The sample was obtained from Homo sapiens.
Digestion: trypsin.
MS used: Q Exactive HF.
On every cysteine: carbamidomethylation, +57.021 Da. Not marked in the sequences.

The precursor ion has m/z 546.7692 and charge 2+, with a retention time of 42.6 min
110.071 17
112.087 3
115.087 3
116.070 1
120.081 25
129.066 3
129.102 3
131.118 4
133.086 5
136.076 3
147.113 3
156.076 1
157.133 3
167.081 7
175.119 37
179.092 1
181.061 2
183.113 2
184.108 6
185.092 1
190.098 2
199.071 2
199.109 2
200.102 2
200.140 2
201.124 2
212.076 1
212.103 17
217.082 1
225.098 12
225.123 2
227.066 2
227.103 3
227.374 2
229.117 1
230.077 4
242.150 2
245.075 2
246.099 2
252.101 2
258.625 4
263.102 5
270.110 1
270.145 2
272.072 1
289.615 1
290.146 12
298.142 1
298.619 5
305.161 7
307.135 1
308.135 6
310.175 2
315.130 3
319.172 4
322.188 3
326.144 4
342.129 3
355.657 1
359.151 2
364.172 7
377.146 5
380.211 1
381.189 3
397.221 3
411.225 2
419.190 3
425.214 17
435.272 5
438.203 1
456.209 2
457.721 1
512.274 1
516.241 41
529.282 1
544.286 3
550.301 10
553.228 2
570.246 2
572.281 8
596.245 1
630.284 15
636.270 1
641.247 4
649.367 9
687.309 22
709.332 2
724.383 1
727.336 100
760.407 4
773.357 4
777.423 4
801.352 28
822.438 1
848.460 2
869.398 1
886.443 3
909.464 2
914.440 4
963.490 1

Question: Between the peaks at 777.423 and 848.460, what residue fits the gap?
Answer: Spacing 71.037 -> alanine (A), residue mass 71.037.

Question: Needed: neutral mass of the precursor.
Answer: 1091.524 Da, the result of (m/z minus 1.00728) times 2.

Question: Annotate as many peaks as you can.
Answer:
y1 +R	175.119
y2 +F	322.188
y3 +L	435.272
y4 +D	550.301
y5 +V	649.367
y6 +Q	777.423
y7 +A	848.460
y8 +D	963.490
b2 +ED	245.075
y2-NH3	305.161
y6-NH3	760.407
y6-H2O++	380.211
b2-H2O	227.066
b6-NH3	641.247
a2	217.082
imm R-NH3	112.087
imm F	120.081

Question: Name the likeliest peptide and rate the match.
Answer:
#1 EDAQVDLFR: 99%
Likely interfering peptide: HSTVFDNLPNPEDR (3+, m/z 547.59): b2 225.098, y2 290.146, b3 326.144, y3 419.190, b4 425.214, y4 516.241, b5 572.281, y5 630.284, b6 687.309, y6 727.336, b7 801.352, b8 914.440